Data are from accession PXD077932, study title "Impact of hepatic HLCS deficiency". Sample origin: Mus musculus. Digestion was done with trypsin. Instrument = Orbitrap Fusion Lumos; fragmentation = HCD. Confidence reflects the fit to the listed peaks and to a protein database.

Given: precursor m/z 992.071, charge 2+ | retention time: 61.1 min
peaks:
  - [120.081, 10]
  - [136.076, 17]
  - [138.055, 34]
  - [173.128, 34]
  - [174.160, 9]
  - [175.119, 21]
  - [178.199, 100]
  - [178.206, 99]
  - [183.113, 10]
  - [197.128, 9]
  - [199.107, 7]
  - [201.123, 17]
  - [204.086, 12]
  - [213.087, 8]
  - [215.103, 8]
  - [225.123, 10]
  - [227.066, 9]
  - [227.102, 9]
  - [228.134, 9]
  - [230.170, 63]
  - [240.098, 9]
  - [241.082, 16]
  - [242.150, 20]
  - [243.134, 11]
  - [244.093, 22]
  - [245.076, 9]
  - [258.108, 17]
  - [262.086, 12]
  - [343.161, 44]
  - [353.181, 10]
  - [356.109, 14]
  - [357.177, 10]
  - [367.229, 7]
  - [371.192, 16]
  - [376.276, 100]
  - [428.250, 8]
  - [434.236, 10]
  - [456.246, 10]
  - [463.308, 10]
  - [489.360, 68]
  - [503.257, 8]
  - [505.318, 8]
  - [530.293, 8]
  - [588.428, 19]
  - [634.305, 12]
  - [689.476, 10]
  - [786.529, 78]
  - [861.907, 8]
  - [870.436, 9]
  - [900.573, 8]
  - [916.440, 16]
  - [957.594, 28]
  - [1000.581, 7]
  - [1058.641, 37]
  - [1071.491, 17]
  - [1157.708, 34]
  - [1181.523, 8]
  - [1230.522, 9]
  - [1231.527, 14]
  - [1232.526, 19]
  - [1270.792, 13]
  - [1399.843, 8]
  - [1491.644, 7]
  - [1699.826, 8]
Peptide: VDQIQEIVTGNPTVIK(tmt) (confidence 99%)
PTMs: a TMT 6/10/11-plex tag on K16
Elemental formula: C85[13C]4H152N21[15N]O28
Calculated mass: 1982.1251 Da
Cleavages seen: 14 of 15
Protein match: Ras GTPase-activating-like protein IQGAP1 (Iqgap1, Q9JKF1)
Protein positions: 1038-1053
Taxon: Mus musculus
Neutral mass: 1982.127 Da
Peaks accounted for: 215.103 [b2] | 230.170 [whole tag] | 343.161 [b3] | 353.181 [internal IQE-H2O] | 357.177 [internal DQI] | 371.192 [internal IQE] | 376.276 [y1] | 428.250 [a4] | 456.246 [b4] | 489.360 [y2] | 588.428 [y3] | 689.476 [y4] | 786.529 [y5] | 900.573 [y6] | 957.594 [y7] | 1058.641 [y8] | 1157.708 [y9] | 1270.792 [y10] | 1399.843 [y11]